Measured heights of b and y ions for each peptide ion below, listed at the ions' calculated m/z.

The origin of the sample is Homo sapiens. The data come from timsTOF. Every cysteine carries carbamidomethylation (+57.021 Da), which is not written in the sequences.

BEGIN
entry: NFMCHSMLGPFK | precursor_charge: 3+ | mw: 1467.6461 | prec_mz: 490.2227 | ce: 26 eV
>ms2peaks
391.2340/15 y3,
448.2554/57 y4,
458.7391/48 y8++,
511.2063/17 b8++,
538.7545/58 y9++,
561.3395/68 y5,
604.2747/41 y10++,
677.8089/100 y11++,
692.3800/30 y6,
779.4120/27 y7,
916.4709/31 y8,
1076.5016/29 y9
END

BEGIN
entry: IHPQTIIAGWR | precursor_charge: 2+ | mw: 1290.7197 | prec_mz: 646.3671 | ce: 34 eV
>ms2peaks
251.1503/30 b2,
348.2030/7 b3,
418.2197/9 y3,
476.2616/5 b4,
489.2568/17 y4,
577.3093/4 b5,
602.3409/12 y5,
690.3933/2 b6,
715.4250/4 y6,
803.4774/4 b7,
816.4727/18 y7,
874.5145/3 b8,
931.5359/2 b9,
944.5312/10 y8,
1041.5840/100 y9,
1117.6152/2 b10
END

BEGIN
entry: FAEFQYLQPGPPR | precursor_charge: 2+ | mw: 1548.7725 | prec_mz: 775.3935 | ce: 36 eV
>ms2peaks
219.1128/6 b2,
348.1554/14 b3,
369.2245/22 y3,
426.2459/16 y4,
495.2238/9 b4,
523.2987/100 y5,
623.2824/12 b5,
651.3573/58 y6,
764.4413/29 y7,
786.3457/8 b6,
899.4298/12 b7,
927.5047/24 y8,
1027.4884/12 b8,
1055.5632/32 y9,
1124.5411/18 b9,
1181.5626/7 b10,
1202.6317/6 y10,
1278.6154/6 b11,
1331.6743/4 y11,
1402.7114/5 y12
END

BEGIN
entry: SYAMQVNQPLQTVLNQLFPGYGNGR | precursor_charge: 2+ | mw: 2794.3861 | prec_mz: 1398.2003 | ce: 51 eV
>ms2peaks
403.2048/73 y4,
680.3073/100 b6,
720.3423/38 y7,
794.3502/52 b7,
867.4108/49 y8,
1222.5963/45 y11,
1260.6041/39 b11,
1335.6804/59 y12,
1573.8043/24 b14
END

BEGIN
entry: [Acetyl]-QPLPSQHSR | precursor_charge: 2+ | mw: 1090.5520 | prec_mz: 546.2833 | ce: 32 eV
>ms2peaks
527.2685/26 y4,
614.3005/64 y5,
693.3566/9 b6,
711.3533/11 y6,
824.4373/100 y7,
830.4155/13 b7
END

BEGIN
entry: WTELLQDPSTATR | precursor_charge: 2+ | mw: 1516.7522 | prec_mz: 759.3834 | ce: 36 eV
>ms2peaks
288.1343/35 b2,
347.2037/23 y3,
417.1768/33 b3,
448.2514/25 y4,
530.2609/77 b4,
535.2834/23 y5,
632.3362/100 y6,
643.3450/32 b5,
747.3632/48 y7,
771.4036/23 b6,
875.4218/51 y8,
886.4305/33 b7,
988.5058/38 y9,
1070.5153/21 b9,
1101.5898/10 y10,
1230.6324/12 y11,
1331.6802/16 y12
END

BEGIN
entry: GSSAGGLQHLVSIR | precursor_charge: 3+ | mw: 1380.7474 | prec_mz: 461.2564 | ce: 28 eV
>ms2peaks
288.2030/30 y2,
375.2350/35 y3,
474.3035/49 y4,
483.2982/85 y8++,
511.8089/81 y9++,
540.3196/100 y10++,
575.8382/48 y11++,
587.3875/31 y5,
619.3542/91 y12++,
658.3155/47 b8,
662.8702/51 y13++,
724.4464/85 y6,
795.3744/32 b9,
852.5050/23 y7,
965.5891/37 y8,
1007.5269/25 b11
END

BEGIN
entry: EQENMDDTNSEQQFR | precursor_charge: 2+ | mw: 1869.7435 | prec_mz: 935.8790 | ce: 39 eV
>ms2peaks
322.1874/61 y2,
450.2459/54 y3,
501.1940/66 b4,
578.3045/48 y4,
632.2344/51 b5,
747.2614/31 b6,
794.3792/57 y6,
908.4221/37 y7,
1009.4697/66 y8,
1124.4967/100 y9,
1239.5237/37 y10,
1293.4536/28 b11
END

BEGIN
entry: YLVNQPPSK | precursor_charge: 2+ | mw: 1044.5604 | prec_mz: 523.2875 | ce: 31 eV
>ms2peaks
277.1547/11 b2,
376.2231/8 b3,
428.2504/100 y4,
556.3090/7 y5,
618.3246/8 b5,
670.3519/14 y6,
769.4203/24 y7,
812.4301/6 b7,
882.5043/10 y8,
899.4622/9 b8
END

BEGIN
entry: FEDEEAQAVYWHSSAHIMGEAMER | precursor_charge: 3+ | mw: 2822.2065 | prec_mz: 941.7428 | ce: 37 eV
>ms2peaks
392.1452/76 b3,
521.1878/65 b4,
616.2816/62 y11++,
650.2304/31 b5,
659.7975/87 y12++,
721.2675/92 b6,
821.3666/72 y14++,
823.3437/50 y7,
849.3261/56 b7,
902.8983/46 y15++,
920.3632/23 b8,
944.4003/22 b16++,
987.9511/95 y17++,
1000.9423/85 b17++,
1019.4316/34 b9,
1051.9803/72 y18++,
1087.4989/100 y19++,
1152.0203/81 y20++,
1182.4950/27 b10,
1274.0551/56 y22++
END

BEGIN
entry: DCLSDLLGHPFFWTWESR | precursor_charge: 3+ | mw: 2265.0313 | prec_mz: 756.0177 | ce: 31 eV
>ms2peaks
276.0649/85 b2,
389.1489/65 b3,
391.1936/94 y3,
476.1810/54 b4,
591.2079/65 b5,
704.2920/68 b6,
725.3386/50 y11++,
781.8806/47 y12++,
817.3760/60 b7,
864.3999/57 y6,
895.9361/39 y14++,
939.4521/53 y15++,
995.9941/100 y16++
END